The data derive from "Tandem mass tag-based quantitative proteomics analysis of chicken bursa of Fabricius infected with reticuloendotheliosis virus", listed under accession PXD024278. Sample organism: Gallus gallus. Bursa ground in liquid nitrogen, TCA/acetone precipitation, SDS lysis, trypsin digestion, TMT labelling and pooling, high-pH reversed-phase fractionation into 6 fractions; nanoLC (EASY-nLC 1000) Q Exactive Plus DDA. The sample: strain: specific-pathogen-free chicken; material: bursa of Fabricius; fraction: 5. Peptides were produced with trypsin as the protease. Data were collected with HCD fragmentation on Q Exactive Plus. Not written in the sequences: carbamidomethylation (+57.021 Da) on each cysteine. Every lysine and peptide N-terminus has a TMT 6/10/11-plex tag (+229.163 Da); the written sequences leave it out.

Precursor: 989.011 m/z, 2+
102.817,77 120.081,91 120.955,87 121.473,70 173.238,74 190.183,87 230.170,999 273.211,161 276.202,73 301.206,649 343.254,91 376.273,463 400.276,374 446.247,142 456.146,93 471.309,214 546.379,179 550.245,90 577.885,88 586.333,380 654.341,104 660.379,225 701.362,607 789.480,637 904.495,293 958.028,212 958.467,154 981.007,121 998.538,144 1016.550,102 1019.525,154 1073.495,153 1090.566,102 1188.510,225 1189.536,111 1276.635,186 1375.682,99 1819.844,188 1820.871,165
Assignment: AVADDWAN[Deamidated]DGWGLK
Probability correct: 0.99
Modifications: deamidation on N8; Formula: C84[13C]8H135N19[15N]2O27; Bond coverage: 11 of 13; Observed mass: 1976.007 Da; Order not shown by the fragments: G10-W11, G12-L13
Fragment ions:
102.817,77[?] 120.081,91[?] 120.955,87[?] 121.473,70[?] 173.238,74[?] 190.183,87[?] 230.170,999[whole tag] 273.211,161[a1] 276.202,73[?] 301.206,649[b1] 343.254,91[?] 376.273,463[y1] 400.276,374[b2] 446.247,142[?] 456.146,93[?] 471.309,214[b3] 546.379,179[y3] 550.245,90[?] 577.885,88[?] 586.333,380[b4] 654.341,104[?] 660.379,225[?] 701.362,607[b5] 789.480,637[y5] 904.495,293[y6] 958.028,212[?] 958.467,154[b7] 981.007,121[?] 998.538,144[?] 1016.550,102[?] 1019.525,154[y7] 1073.495,153[b8] 1090.566,102[y8] 1188.510,225[b9] 1189.536,111[?] 1276.635,186[y9] 1375.682,99[?] 1819.844,188[?] 1820.871,165[?]